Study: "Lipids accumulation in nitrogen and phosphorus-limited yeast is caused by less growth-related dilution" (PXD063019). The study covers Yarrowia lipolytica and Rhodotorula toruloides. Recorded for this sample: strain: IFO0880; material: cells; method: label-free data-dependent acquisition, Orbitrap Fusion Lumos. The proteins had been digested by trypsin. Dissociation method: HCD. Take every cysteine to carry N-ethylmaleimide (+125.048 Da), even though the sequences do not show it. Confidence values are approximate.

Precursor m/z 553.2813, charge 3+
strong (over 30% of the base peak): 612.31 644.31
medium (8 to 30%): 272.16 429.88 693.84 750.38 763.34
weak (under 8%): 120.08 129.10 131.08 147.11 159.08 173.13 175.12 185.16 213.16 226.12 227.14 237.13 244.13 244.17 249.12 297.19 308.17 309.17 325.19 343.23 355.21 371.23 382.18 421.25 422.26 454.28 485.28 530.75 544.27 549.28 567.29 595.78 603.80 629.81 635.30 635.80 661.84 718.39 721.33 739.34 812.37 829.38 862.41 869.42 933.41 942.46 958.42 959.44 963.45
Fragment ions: 175.12 -> y1 +R | 549.28 -> y4 +NLM(+15.99) | 721.33 -> y6 +GD | 933.41 -> y8 +PD | 595.78 -> y10^2+ +TR | 644.31 -> y11^2+ +P | 693.84 -> y12^2+ +V | 750.38 -> y13^2+ +L | 159.08 -> b2 +SA | 272.16 -> b3 +L | 371.23 -> b4 +V | 612.31 -> b12^2+ | 485.28 -> y4-CH4SO | 635.30 -> y11-H2O^2+ | 635.80 -> y11-NH3^2+ | 661.84 -> y12-CH4SO^2+ | 718.39 -> y13-CH4SO^2+ | 131.08 -> a2 | 244.17 -> a3 | 343.23 -> a4 | 185.16 -> int. LV-CO | 213.16 -> int. LV | 355.21 -> int. PTR | 567.29 -> int. PTRPD
Shortlist:
#1 SALVPTRPDGDNLM(+15.99)R - confident
Chemical formula: C68H116N22O24S; Mass error: -2.0 ppm; Matched intensity: 73%; Backbone bonds with an ion: 9 of 14; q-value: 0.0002; Precursor neutral mass: 1656.822 Da; Residues whose order the peaks leave open: S1-A2, T6-R7, P8-D9, G10-D11, L13-M14